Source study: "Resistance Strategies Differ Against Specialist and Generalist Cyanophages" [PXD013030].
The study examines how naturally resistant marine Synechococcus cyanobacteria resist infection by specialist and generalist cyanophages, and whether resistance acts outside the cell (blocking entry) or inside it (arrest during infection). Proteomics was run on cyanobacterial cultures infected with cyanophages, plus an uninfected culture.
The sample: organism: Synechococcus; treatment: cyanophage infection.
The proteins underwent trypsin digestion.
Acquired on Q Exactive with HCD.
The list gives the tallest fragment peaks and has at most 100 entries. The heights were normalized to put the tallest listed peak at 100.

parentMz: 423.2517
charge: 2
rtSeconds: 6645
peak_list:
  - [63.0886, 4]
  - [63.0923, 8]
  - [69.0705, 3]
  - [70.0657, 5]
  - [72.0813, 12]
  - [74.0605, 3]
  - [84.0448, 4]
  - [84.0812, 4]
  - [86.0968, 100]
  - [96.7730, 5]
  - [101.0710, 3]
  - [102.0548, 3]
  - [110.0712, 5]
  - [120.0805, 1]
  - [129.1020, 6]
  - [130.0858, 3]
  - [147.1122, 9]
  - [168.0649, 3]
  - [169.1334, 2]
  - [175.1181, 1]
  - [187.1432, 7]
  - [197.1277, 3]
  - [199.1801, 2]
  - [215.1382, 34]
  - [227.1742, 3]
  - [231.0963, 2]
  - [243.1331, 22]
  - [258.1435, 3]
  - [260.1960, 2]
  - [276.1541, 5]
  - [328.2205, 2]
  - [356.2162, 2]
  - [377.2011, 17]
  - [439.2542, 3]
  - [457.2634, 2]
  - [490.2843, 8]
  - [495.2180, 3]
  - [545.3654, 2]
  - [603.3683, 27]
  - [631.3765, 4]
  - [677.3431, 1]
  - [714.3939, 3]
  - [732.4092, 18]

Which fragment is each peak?
ion	m/z
y1 +K	147.1122
y2 +E	276.1541
y3 +T	377.2011
y4 +I	490.2843
y5 +L	603.3683
y6 +E	732.4092
b2 +IE	243.1331
b3 +L	356.2162
y1-H2O	129.1020
y1-NH3	130.0858
y2-H2O	258.1435
y6-H2O	714.3939
a2	215.1382
a3	328.2205
int LI-CO	199.1801
int LI	227.1742
int TE	231.0963
int ELIT	457.2634
T immonium	74.0605
E-H2O immonium	84.0448
K-NH3 immonium	84.0812
L/I immonium	86.0968
E immonium	102.0548

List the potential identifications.
IELITEK
Confidence: 0.98
Other candidates: n/a

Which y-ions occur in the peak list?
y1, y2, y3, y4, y5 and y6.

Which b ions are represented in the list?
b2 and b3.